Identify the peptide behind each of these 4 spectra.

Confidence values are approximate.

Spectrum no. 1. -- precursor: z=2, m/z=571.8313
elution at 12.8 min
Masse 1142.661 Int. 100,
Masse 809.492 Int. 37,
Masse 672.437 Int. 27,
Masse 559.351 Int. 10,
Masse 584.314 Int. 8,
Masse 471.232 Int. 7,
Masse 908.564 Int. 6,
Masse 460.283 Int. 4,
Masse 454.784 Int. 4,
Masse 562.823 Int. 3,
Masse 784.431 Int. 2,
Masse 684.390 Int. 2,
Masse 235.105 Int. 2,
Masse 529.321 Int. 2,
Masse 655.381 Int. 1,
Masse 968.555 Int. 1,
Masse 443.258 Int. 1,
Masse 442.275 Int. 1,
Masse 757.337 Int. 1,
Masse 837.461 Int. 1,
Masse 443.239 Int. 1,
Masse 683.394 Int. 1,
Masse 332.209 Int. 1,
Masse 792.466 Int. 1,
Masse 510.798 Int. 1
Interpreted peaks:
* 235.105 = b2
* 442.275 = y4-H2O
* 443.239 = a4
* 443.258 = y4-NH3
* 454.784 = y8(2+)
* 460.283 = y4
* 471.232 = b4
* 559.351 = y5
* 562.823 = precursor-H2O(2+)
* 584.314 = b5
* 672.437 = y6
* 683.394 = b6
* 784.431 = b7
* 792.466 = y7-NH3
* 809.492 = y7
* 837.461 = b8-H2O
* 908.564 = y8
* 968.555 = b9
* 1142.661 = precursor
Interpretation: SFVHLVTALR (prob. 99%)
Mods: none
Mass error: -11.1 ppm
Bond coverage: 7 of 9
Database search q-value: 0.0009

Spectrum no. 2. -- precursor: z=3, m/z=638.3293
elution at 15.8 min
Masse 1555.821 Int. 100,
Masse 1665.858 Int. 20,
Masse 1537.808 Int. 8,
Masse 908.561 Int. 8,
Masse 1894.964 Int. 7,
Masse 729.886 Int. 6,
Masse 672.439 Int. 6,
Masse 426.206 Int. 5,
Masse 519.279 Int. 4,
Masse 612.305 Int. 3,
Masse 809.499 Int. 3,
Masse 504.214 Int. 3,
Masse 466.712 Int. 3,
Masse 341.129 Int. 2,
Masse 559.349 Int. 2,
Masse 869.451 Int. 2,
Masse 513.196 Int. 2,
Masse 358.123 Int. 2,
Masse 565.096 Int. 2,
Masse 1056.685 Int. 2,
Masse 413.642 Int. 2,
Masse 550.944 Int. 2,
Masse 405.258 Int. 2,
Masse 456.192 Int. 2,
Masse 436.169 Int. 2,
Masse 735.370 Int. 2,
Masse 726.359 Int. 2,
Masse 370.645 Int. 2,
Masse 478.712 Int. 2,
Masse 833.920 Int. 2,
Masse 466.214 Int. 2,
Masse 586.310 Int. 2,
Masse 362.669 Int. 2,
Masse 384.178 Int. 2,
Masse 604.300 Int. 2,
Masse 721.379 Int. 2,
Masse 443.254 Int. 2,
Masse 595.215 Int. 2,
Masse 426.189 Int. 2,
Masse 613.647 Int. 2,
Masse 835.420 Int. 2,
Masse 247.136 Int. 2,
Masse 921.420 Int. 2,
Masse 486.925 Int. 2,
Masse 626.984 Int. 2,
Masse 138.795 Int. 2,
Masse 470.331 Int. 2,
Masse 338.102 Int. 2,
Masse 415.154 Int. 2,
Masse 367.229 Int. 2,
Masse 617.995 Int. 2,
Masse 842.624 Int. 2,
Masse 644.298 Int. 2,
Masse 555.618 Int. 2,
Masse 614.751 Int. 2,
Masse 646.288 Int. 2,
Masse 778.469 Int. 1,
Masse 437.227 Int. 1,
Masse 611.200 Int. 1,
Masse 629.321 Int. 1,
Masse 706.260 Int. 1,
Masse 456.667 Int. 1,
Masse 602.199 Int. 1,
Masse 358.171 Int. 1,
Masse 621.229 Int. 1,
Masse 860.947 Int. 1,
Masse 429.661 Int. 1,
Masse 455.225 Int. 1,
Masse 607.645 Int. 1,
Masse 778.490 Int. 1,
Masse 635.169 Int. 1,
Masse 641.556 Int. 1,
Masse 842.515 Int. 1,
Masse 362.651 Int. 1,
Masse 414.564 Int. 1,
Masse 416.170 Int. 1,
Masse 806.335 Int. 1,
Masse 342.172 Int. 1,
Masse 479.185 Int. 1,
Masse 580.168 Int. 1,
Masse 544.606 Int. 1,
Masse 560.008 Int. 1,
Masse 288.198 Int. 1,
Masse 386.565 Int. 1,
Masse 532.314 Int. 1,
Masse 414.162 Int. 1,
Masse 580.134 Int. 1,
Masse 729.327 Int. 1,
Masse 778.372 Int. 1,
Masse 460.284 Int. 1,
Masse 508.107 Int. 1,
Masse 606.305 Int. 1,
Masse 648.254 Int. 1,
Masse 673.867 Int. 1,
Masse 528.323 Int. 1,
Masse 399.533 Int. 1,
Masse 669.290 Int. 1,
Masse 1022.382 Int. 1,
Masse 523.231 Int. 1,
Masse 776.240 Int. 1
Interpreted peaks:
* 288.198 = y2
* 358.171 = b4
* 405.258 = y7(2+)
* 414.162 = PNDS internal
* 443.254 = y4-NH3
* 455.225 = b5
* 460.284 = y4
* 528.323 = y9(2+)
* 559.349 = y5
* 672.439 = y6
* 721.379 = y13-NH3(2+)
* 729.886 = y13(2+)
* 809.499 = y7
* 833.920 = y15-NH3(2+)
* 860.947 = b17-H2O(2+)
* 869.451 = y16-NH3(2+)
* 908.561 = y8
* 1537.808 = y14-H2O
* 1555.821 = y14
* 1665.858 = y15-H2O
Interpretation: GTAQPNDSSFVHLVTALR (prob. 99%)
Mods: none
Mass error: -7.4 ppm
Bond coverage: 9 of 17
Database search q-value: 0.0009

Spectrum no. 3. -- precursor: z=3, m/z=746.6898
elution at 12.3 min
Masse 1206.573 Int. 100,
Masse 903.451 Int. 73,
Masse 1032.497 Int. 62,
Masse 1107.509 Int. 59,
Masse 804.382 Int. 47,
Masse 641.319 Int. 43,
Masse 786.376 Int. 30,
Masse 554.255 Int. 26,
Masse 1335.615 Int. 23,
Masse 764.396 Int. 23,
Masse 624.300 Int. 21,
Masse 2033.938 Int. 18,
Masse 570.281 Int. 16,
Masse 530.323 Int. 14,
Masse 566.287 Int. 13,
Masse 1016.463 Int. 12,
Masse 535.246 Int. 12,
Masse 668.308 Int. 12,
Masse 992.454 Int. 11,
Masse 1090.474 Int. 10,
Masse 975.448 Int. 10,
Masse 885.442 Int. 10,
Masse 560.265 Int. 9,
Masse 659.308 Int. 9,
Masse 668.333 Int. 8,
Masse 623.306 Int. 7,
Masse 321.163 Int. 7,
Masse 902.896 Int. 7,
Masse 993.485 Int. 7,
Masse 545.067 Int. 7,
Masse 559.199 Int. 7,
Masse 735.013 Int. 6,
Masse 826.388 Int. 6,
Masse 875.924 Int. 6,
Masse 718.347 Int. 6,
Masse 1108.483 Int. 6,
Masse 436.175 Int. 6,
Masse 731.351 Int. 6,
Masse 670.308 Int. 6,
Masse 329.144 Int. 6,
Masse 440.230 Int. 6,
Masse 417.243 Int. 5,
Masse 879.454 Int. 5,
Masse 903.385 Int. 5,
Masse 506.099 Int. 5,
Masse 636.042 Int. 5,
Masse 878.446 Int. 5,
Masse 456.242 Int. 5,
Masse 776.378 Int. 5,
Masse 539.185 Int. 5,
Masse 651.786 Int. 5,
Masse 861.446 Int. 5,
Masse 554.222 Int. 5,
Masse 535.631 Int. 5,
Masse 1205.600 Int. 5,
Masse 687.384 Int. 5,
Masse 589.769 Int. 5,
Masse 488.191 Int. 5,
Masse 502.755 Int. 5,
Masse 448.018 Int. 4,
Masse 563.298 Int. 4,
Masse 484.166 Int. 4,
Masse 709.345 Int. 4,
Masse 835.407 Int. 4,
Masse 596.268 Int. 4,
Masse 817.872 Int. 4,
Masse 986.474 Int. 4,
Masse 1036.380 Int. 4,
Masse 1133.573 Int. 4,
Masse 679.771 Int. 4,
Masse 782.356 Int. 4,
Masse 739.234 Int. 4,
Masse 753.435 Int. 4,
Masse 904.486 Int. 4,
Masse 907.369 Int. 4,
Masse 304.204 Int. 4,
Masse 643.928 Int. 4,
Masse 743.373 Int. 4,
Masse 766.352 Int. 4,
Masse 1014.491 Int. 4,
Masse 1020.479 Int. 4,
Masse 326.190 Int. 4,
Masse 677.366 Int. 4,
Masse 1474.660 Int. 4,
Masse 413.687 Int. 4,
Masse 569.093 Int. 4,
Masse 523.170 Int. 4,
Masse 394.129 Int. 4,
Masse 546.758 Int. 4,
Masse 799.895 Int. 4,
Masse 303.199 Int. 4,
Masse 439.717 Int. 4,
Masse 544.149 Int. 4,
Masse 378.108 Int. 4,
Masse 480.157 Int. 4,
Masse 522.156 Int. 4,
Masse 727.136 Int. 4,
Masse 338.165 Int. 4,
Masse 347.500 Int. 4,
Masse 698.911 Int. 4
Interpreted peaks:
* 303.199 = y3
* 329.144 = VN(deam)N internal
* 417.243 = y4
* 439.717 = y8(2+)
* 456.242 = PTSVA internal
* 530.323 = y5
* 554.255 = y10(2+)
* 570.281 = b6
* 623.306 = b7-H2O
* 624.300 = b7-NH3
* 641.319 = b7
* 659.308 = y12-H2O(2+)
* 668.308 = y12(2+)
* 677.366 = y6
* 709.345 = y13-NH3(2+)
* 764.396 = y7
* 786.376 = b8-H2O
* 804.382 = b8
* 826.388 = y15-NH3(2+)
* 875.924 = y16-NH3(2+)
* 878.446 = y8
* 879.454 = y8 isotope
* 885.442 = b9-H2O
* 903.451 = b9
* 975.448 = y9-NH3
* 1014.491 = b10-H2O
* 1032.497 = b10
* 1090.474 = y10-NH3
* 1107.509 = y10
* 1206.573 = y11
* 1335.615 = y12
* 1474.660 = b14
Interpretation: QGPTSVAYVEVN(deam)NNSM(ox)LNVGK (prob. 85%); or QGPTSVAYVEVNN(deam)NSM(ox)LNVGK (prob. 10%)
Mods: deamidation on N12 and oxidation on M16
Mass error: -7.1 ppm
Bond coverage: 12 of 20

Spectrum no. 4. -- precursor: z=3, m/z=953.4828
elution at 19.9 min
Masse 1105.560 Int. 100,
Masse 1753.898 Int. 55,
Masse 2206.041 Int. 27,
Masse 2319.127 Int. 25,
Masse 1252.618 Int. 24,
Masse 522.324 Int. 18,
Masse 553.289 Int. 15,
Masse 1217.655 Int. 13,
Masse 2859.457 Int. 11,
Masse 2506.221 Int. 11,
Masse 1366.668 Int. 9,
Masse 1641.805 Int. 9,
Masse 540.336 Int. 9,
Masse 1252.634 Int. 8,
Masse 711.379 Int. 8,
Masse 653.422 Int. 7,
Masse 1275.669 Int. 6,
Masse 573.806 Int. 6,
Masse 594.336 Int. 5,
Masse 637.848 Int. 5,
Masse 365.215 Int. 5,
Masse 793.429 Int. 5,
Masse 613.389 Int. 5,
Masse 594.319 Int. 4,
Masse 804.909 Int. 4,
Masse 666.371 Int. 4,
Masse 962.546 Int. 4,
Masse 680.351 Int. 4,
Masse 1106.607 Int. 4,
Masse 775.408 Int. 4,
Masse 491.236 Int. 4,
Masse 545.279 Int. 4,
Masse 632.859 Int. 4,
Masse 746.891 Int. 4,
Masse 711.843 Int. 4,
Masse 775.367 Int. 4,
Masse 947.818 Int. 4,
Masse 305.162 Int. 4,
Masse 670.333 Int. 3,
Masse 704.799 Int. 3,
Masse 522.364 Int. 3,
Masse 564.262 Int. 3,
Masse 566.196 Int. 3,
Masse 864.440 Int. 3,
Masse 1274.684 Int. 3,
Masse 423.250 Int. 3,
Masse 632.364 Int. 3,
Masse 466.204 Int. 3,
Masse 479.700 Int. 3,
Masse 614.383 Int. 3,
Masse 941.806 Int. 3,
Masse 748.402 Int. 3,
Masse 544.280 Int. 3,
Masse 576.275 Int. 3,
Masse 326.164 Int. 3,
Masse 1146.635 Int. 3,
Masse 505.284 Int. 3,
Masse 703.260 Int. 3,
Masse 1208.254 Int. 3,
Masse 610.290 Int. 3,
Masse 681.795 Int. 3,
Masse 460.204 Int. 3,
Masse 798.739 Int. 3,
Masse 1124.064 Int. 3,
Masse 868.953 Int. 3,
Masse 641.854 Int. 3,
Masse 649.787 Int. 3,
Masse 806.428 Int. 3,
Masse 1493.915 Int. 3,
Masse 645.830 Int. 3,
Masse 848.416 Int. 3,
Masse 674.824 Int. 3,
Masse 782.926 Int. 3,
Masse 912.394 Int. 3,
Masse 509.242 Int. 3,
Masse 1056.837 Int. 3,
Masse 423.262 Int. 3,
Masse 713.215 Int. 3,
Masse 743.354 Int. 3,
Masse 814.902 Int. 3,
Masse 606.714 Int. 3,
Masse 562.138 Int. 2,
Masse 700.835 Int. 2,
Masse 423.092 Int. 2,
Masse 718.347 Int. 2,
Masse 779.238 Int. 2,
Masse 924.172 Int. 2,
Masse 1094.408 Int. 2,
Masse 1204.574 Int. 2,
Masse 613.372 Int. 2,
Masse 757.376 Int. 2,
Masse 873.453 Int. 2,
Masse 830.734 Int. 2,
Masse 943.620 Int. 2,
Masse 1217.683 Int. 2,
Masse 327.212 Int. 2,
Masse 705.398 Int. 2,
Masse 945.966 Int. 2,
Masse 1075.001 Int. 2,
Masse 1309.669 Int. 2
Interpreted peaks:
* 365.215 = y3
* 423.262 = b4-H2O
* 505.284 = y5-H2O
* 522.324 = b5-H2O
* 540.336 = b5
* 544.280 = y11-H2O(2+)
* 553.289 = y11(2+)
* 573.806 = b11(2+)
* 594.319 = y6
* 637.848 = b13(2+)
* 653.422 = b6
* 674.824 = y13-H2O(2+)
* 711.379 = b14(2+)
* 746.891 = b15(2+)
* 775.408 = y8-H2O
* 793.429 = y8
* 848.416 = y17-NH3(2+)
* 868.953 = b17-NH3(2+)
* 947.818 = precursor-NH3(3+)
* 1075.001 = y21(2+)
* 1105.560 = y11
* 1124.064 = b22-H2O(2+)
* 1146.635 = b11
* 1217.655 = b12
* 1252.634 = y12
* 1274.684 = b13
* 1309.669 = y26(2+)
* 1366.668 = y13
* 1641.805 = y16
* 1753.898 = b17
* 2206.041 = y22
* 2319.127 = y23
Interpretation: (fo)-VLLSVLGNHQGAGFANFPSQQAASAFAK (prob. 85%)
Mods: formylation on the N-terminus
Mass error: -8.6 ppm
Bond coverage: 14 of 27
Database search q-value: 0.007

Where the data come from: Protease used: trypsin. These are CID spectra acquired on timsTOF Pro.